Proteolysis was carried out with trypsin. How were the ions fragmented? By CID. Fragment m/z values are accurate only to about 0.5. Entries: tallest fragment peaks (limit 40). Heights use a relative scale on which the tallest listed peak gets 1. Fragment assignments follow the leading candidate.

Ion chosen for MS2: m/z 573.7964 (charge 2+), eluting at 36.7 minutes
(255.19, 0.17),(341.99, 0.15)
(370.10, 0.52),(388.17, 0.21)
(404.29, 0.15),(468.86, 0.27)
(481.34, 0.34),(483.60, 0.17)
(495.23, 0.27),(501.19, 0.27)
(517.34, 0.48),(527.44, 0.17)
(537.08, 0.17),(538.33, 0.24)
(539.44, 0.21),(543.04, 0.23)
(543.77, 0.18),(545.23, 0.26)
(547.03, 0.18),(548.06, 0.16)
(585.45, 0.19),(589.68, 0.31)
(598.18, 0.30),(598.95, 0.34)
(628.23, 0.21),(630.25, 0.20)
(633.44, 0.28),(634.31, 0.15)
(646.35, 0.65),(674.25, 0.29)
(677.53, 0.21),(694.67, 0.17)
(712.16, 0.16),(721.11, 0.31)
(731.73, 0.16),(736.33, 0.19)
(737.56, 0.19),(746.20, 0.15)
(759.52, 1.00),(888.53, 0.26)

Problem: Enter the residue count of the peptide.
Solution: 9 residues in total.

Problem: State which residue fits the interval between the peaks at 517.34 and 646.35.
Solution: Spacing 129.01 -> glutamate (E), residue mass 129.04.

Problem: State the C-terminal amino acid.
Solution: Lysine, i.e. K.

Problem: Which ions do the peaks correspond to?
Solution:
* 404.29 = y3 +KEK
* 517.34 = y4 +L
* 646.35 = y5 +E
* 759.52 = y6 +L
* 888.53 = y7 +E
* 388.17 = b3 +(fo)-ETE
* 501.19 = b4 +L
* 630.25 = b5 +E
* 370.10 = b3-H2O

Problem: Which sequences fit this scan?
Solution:
* (fo)-ETELELKEK (probable)

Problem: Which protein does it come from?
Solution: Septin-8 (Septin8, Q8CHH9, Mus musculus), residues 354 to 362; the same sequence is also encoded elsewhere (other genes: 1).

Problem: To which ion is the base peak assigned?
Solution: The m/z 759.52 peak is y6, meaning the last 6 residues (LELKEK), charge 1+.